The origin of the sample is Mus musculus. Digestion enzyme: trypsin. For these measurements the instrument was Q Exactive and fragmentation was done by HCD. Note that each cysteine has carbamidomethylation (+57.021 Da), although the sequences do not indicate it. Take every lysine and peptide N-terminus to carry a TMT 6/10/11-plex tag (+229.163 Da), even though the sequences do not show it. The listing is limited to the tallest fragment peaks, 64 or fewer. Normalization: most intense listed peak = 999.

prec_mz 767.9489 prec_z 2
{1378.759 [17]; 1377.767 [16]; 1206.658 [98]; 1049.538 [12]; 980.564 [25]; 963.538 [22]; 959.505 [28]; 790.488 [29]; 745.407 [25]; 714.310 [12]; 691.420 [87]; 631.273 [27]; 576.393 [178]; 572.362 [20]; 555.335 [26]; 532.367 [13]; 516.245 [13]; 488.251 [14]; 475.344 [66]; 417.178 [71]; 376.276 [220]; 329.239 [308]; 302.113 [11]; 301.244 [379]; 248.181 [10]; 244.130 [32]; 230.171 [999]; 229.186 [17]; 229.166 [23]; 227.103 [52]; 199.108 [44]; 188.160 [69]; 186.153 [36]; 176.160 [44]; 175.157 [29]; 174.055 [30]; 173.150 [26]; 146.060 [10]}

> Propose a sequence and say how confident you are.
VPEW(+3.99)VDTVK
Match probability: 90%

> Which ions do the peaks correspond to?
  199.108 internal PE-CO
  227.103 internal PE
  230.171 whole tag
  301.244 a1
  329.239 b1
  376.276 y1
  417.178 internal PEW(+3.99)
  475.344 y2
  516.245 internal PEW(+3.99)V
  555.335 b3
  576.393 y3
  631.273 internal PEW(+3.99)VD
  691.420 y4
  745.407 b4
  790.488 y5
  959.505 b6
  963.538 y6-NH3
  980.564 y6
  1206.658 y8

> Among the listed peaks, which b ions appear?
b1, b3, b4 and b6.

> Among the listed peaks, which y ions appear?
y1, y2, y3, y4, y5, y6 and y8.

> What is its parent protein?
Small ribosomal subunit protein eS19 (Rps19, Q9CZX8), residues 30 to 38.

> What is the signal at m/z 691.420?
m/z 691.420, ion y4, the last 4 residues (DTVK), charge 1+.